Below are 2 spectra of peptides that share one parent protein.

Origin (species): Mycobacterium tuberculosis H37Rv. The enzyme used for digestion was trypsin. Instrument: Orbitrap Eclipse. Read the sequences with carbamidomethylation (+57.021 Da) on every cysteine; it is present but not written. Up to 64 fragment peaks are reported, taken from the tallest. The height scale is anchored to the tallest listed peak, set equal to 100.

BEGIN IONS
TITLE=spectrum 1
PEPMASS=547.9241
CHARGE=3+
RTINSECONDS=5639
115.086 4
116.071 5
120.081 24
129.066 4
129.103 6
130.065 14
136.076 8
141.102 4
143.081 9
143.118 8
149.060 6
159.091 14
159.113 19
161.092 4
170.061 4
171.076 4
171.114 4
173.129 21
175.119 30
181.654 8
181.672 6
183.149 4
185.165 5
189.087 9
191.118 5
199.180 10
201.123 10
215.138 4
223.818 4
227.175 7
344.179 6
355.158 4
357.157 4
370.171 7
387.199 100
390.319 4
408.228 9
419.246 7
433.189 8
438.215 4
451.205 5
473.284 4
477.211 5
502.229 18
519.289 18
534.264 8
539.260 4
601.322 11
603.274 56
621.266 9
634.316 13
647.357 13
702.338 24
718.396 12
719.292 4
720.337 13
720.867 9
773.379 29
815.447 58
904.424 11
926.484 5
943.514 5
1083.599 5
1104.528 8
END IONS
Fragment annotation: 175.12 y1 +R, 387.20 y3 +PD, 502.23 y4 +D, 603.27 y5 +T, 702.34 y6 +V, 773.38 y7 +A, 904.42 y8 +M, 1104.53 y10 +TV, 189.09 b2 +ST, 370.17 y3-NH3, 171.08 b2-H2O, 357.16 b3-H2O, 621.27 b5-H2O, 720.34 b6-H2O, 161.09 a2, 143.12 internal AV-CO, 171.11 internal AV, 173.13 internal TV-CO, 201.12 internal TV, 136.08 imm. Y, 159.09 imm. W
Possible identities:
#1 STWYTVMAVTDPDR (confident, 99%)
Probable co-eluting peptide: ILTSGEVQPAIDMLR (3+, m/z 548.30): 227.18 b2, 419.25 y3, 601.32 b6, 647.36 y5, 718.40 y6, 815.45 y7

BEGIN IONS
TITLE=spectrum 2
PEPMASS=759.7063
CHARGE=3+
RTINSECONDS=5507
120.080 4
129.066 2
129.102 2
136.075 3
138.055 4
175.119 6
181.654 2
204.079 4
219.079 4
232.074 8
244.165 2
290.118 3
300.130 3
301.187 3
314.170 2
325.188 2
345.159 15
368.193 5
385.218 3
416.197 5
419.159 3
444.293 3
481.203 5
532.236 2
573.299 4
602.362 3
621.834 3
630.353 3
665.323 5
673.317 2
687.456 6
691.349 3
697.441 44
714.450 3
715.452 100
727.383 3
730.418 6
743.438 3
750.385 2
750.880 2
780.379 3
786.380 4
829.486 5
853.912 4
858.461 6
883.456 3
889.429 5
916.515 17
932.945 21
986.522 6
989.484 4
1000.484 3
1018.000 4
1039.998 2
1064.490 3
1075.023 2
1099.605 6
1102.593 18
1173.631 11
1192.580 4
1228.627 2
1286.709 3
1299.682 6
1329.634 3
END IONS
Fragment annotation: 244.17 y2 +PK, 301.19 y3 +G, 1064.49 y10, 1192.58 y11 +K, 1329.63 y12 +H, 665.32 y12++, 780.38 y14++ +MV, 853.91 y15++ +F, 889.43 y16++ +A, 932.95 y17++ +S, 989.48 y18++ +I, 1018.00 y19++ +G, 1075.02 y20++ +N, 129.07 b2 +GA, 300.13 b4 +NG, 129.10 y1-H2O, 630.35 y6-H2O, 120.08 imm. F
Possible identities:
#1 GANGISAFMVHKDDEGFTVGPK (confident, 99%)

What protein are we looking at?
Probable acyl-CoA dehydrogenase FadE25 (fadE25, P9WQG1).

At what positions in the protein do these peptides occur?
STWYTVMAVTDPDR (172-185), GANGISAFMVHKDDEGFTVGPK (186-207).

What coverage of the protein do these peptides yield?
The coverage comes to 36 of 389 residues, or 9%.